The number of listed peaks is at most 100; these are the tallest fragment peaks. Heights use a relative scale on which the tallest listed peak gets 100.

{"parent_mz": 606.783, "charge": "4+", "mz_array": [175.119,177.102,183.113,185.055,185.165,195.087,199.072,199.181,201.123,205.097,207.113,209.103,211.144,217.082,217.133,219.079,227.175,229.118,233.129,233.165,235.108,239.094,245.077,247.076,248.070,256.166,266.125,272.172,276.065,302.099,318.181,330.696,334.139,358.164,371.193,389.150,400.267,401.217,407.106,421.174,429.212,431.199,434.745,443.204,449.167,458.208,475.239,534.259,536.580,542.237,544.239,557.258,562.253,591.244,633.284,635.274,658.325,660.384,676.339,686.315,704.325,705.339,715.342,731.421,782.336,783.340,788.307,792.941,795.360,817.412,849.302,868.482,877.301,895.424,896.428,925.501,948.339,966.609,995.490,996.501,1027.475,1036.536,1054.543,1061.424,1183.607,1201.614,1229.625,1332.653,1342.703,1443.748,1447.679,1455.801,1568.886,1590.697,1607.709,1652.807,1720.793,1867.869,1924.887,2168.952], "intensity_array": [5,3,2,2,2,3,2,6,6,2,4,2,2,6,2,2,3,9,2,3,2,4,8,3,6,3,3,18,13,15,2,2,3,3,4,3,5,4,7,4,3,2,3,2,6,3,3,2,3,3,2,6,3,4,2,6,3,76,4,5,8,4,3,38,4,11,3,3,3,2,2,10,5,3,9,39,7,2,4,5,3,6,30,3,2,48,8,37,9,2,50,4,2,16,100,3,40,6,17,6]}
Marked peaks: y1 at 175.119 | internal GF-CO at 177.102 | internal GH at 195.087 | internal LD-CO at 201.123 | internal GF at 205.097 | internal HA at 209.103 | internal DE-CO at 217.082 | internal DM-CO at 219.079 | internal LD at 229.118 | internal DE at 245.077 | internal DM at 247.076 | internal C[+57.0215]D-CO at 248.070 | b3 at 256.166 | internal GHA at 266.125 | y2 at 272.172 | internal C[+57.0215]D at 276.065 | internal DEG at 302.099 | internal GFI at 318.181 | y5(2+) at 330.696 | internal EGF at 334.139 | internal LDE at 358.164 | b4 at 371.193 | internal IC[+57.0215]D at 389.150 | y3 at 400.267 | internal C[+57.0215]DM at 407.106 | y7(2+) at 434.745 | internal DEGF at 449.167 | y13(3+) at 536.580 | b6 at 557.258 | y11-NH3(2+) at 658.325 | y5 at 660.384 | b7-H2O at 686.315 | b7 at 704.325 | y12-H2O(2+) at 715.342 | y6 at 731.421 | y13-H2O(2+) at 795.360 | b8 at 817.412 | y7 at 868.482 | y8 at 925.501 | y17(2+) at 1027.475 | y9-H2O at 1036.536 | y9 at 1054.543 | y10-H2O at 1183.607 | y10 at 1201.614 | y11 at 1332.653 | y12 at 1447.679 | y13-NH3 at 1590.697 | y13 at 1607.709 | y14 at 1720.793 | y15 at 1867.869 | y16 at 1924.887 | y18 at 2168.952
Proposed peptides:
#1 AALDEGFIC[+57.0215]DMFEGHAPYKPR, probability 0.99
PTMs: carbamidomethylation on C9 | Share of listed intensity explained: 80% | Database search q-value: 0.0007 | Neutral mass: 2423.103 Da

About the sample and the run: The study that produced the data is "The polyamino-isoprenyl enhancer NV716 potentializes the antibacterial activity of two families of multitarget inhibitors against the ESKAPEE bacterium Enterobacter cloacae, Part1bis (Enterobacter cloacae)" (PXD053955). Organism: Enterobacter cloacae. The sample: strain: ATCC 23355; material: cell lysate; extract: streptavidin enrichment of click-labelled proteins. Peptides were generated by digestion with trypsin. The instrument in this experiment was Q Exactive Plus. These are deconvoluted peaks, so an ion of higher charge, the precursor included, can appear at its 1+ m/z.